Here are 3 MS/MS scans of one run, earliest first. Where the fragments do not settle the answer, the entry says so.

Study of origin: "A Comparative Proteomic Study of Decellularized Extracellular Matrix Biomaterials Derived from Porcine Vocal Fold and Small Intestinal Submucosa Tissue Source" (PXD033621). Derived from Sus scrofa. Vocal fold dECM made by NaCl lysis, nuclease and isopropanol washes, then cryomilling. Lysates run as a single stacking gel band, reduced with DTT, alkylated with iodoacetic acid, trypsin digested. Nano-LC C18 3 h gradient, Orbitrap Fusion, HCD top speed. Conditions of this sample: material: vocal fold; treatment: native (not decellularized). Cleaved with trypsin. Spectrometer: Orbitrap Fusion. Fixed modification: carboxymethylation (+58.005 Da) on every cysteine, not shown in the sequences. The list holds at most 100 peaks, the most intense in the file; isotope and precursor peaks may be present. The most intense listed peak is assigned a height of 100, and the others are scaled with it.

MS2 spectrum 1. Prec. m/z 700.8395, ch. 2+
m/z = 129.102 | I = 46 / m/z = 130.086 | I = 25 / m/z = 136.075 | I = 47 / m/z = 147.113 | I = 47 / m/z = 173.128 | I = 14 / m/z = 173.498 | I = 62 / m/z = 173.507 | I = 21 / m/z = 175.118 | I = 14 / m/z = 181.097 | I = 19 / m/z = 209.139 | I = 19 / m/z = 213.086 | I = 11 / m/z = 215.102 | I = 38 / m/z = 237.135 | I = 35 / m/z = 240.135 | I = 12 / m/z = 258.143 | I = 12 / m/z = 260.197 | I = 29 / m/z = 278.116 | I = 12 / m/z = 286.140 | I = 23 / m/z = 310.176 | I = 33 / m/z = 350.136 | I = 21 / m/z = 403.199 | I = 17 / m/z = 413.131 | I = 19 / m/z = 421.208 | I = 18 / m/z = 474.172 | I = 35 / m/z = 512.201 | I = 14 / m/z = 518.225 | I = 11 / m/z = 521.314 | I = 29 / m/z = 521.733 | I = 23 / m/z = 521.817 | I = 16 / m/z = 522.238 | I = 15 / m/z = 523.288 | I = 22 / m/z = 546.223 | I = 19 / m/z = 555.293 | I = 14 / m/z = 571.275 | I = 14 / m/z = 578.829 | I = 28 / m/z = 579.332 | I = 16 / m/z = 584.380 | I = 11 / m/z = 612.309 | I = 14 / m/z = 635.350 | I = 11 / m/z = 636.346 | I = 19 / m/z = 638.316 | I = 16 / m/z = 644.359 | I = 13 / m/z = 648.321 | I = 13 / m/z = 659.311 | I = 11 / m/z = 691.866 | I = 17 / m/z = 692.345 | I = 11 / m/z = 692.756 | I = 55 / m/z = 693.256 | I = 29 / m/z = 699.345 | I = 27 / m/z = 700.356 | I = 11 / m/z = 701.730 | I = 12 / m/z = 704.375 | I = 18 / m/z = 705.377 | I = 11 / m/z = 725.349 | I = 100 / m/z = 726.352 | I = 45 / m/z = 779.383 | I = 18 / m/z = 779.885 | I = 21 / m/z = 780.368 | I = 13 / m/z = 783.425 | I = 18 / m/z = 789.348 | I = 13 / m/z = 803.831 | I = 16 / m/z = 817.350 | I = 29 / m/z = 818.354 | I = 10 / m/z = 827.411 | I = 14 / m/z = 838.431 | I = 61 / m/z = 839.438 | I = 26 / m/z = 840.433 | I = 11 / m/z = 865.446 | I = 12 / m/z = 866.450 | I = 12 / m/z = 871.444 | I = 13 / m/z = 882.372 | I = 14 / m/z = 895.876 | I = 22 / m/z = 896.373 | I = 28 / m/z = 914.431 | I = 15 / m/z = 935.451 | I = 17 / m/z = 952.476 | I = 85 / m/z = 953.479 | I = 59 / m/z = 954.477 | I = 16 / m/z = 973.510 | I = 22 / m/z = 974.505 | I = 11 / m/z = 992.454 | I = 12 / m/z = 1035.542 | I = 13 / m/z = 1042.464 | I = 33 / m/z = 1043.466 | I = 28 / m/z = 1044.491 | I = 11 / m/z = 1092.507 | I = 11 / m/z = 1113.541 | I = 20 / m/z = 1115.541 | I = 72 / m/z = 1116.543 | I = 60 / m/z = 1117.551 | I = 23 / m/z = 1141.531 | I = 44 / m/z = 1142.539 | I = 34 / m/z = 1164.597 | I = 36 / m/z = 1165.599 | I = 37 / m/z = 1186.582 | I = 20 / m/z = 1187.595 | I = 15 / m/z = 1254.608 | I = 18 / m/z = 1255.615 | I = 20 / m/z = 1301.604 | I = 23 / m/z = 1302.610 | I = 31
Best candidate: VN[+0.9840]AYNLSDNVYK [0.99]
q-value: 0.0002
Assigned peaks:
129.10  y1-H2O
130.09  y1-NH3
136.08  imm(Y)
147.11  y1
215.10  b2
258.14  a3
286.14  b3
310.18  y2
350.14  int N[+0.9840]AY
523.29  y4
546.22  b5-NH3
638.32  y5
659.31  b6-NH3
725.35  y6
726.35  y6 iso1
838.43  y7
839.44  y7 iso1
935.45  y8-NH3
952.48  y8
953.48  y8 iso1
954.48  y8 iso2
1115.54  y9
1116.54  y9 iso1
1117.55  y9 iso2
1186.58  y10
1187.60  y10 iso1
1301.60  y11
1302.61  y11 iso1

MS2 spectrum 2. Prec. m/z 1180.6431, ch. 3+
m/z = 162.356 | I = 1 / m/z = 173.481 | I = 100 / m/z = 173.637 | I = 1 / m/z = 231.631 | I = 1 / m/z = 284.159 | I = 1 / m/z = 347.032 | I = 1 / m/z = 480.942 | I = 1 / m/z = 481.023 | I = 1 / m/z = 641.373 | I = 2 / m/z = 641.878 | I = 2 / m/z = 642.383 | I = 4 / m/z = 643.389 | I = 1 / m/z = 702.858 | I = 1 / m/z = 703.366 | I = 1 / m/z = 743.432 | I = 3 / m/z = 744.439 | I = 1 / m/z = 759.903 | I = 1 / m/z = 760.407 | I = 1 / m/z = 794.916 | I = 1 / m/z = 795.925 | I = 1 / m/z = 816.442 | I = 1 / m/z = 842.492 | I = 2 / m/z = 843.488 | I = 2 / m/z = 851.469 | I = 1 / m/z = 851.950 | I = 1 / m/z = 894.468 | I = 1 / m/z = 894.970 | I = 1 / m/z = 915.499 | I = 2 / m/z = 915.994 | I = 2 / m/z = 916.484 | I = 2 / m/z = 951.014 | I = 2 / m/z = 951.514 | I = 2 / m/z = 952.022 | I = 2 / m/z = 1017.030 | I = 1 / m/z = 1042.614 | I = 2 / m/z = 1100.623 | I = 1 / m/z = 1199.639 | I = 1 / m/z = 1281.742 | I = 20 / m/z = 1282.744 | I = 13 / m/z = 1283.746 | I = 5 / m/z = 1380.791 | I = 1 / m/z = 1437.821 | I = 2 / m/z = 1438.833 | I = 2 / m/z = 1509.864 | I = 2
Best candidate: LLLADEN[+0.9840]GHVGGLNLLAAGAMAGVPAASLVTPADVIK [0.60]; LLLADENGHVGGLN[+0.9840]LLAAGAMAGVPAASLVTPADVIK [0.10]
The site of the modification is ambiguous.
Assigned peaks (first sequence):
641.37  y13++
641.88  y13++ iso1
642.38  y6
643.39  y6 iso1
702.86  b14++
703.37  b14++ iso1
743.43  y7
744.44  y7 iso1
842.49  y8
843.49  y8 iso1
851.47  b17++
915.50  b19++
915.99  b19++ iso1
951.01  b20++
951.51  b20++ iso1
952.02  b20++ iso2
1042.61  y10
1281.74  y13
1282.74  y13 iso1
1283.75  y13 iso2
1380.79  y14
1437.82  y15
1438.83  y15 iso1

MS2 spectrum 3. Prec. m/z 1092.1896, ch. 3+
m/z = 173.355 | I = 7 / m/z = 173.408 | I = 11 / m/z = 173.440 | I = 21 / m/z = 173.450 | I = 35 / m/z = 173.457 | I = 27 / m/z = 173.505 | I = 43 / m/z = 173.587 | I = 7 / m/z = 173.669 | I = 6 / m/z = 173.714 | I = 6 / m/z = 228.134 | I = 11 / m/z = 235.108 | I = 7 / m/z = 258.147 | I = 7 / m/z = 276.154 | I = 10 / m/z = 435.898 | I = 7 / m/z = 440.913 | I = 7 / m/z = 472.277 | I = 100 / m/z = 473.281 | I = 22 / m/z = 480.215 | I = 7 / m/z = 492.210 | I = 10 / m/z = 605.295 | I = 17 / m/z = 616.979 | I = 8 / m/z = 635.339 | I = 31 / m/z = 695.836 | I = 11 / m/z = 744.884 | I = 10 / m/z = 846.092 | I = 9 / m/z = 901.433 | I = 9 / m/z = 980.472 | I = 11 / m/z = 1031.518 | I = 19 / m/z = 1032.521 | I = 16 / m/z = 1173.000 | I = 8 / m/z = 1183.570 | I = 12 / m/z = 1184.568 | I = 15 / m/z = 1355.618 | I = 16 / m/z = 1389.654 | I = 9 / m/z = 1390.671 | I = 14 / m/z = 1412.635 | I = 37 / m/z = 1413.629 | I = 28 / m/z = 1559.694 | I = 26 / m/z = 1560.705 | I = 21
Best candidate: AYAADIANQLATDAVQVFGGN[+0.9840]GFNTEYPVEK [0.50]; AYAADIANQLATDAVQVFGGNGFN[+0.9840]TEYPVEK [0.35]
The site of the modification is ambiguous.
Assigned peaks (first sequence):
228.13  int VQ
235.11  b2
258.15  y2-H2O
276.15  y2
472.28  y4
473.28  y4 iso1
492.21  b5
605.30  b6
635.34  y5
1031.52  b10
1032.52  b10 iso1
1183.57  y10
1184.57  y10 iso1
1355.62  y12
1389.65  b14
1412.64  y13
1413.63  y13 iso1
1559.69  y14
1560.71  y14 iso1